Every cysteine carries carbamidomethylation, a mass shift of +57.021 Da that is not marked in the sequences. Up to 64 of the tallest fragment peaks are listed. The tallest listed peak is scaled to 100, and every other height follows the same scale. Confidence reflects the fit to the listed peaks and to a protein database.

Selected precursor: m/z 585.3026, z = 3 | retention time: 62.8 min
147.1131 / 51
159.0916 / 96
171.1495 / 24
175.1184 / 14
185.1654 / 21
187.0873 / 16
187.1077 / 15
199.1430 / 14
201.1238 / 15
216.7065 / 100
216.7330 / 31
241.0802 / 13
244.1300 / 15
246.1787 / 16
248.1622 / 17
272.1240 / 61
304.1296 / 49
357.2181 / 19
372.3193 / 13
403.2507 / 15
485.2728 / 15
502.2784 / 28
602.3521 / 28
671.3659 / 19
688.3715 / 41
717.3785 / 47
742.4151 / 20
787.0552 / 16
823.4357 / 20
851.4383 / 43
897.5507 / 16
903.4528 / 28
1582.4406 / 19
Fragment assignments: 147.1131 y1, 159.0916 imm. W, 187.1077 int. VS, 246.1787 y2, 357.2181 y3-17, 485.2728 y4-18, 502.2784 b4, 602.3521 y5, 688.3715 b6, 717.3785 y6, 851.4383 b7, 903.4528 y7
Putative IDs:
  RPTFVSYWDVEQVK 0.99
PTMs: none | Monoisotopic mass: 1752.8835 Da | Error: +1.4 ppm | Share of listed intensity explained: 45% | Bond coverage: 7 of 13 | Protein: Zinc finger CCCH-type containing, antiviral 1 (ZC3HAV1, E1BCF8) | Residues: 672-685 | Organism: Bos taurus | Order taken from the database: R1-F4, V5-S6, V10-Q12

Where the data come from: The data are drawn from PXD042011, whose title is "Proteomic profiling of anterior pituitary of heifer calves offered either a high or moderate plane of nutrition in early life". The analysed material came from Bos taurus. Experimental condition: material: anterior pituitary; time: 21 weeks of age. The proteins underwent trypsin digestion. Fragmentation was carried out by HCD, with Q Exactive HF as the instrument.